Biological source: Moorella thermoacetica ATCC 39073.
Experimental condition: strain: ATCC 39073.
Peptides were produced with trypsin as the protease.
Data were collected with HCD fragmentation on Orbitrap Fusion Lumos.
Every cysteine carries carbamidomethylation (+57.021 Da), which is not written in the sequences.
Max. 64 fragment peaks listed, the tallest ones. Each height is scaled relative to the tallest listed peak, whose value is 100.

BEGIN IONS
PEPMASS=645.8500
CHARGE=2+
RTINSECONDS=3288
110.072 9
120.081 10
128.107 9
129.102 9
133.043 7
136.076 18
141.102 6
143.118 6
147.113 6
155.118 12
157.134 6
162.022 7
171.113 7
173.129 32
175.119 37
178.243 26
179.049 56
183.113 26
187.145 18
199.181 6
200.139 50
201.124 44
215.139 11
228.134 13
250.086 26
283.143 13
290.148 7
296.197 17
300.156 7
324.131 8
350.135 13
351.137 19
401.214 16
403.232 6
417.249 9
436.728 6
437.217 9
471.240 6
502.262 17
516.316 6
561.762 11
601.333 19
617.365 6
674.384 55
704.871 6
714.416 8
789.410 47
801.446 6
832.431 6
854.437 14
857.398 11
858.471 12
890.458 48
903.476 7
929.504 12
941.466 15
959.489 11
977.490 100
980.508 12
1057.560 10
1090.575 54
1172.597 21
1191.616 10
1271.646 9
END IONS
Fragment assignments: a2 173.129, y1 175.119, b2-H2O 183.113, internal TL-CO 187.145, b2 201.124, internal TL 215.139, y2 290.148, b3-H2O 296.197, y3 403.232, y8-H2O²⁺ 436.728, y8-NH3²⁺ 437.217, y4 516.316, y5 617.365, y6 674.384, y7 789.410, y8 890.458, y9-H2O 959.489, y9 977.490, y10 1090.575, y11 1191.616
Best hit: VTLSTN[+0.9840]GTLIDR
Chance of being right: 99%
Alternative assignments: none
Molecular formula: C54H95N15O21
Monoisotopic mass: 1289.6827 Da
Error: +2.1 ppm
Bond coverage: 11 of 11
Precursor neutral mass: 1289.685 Da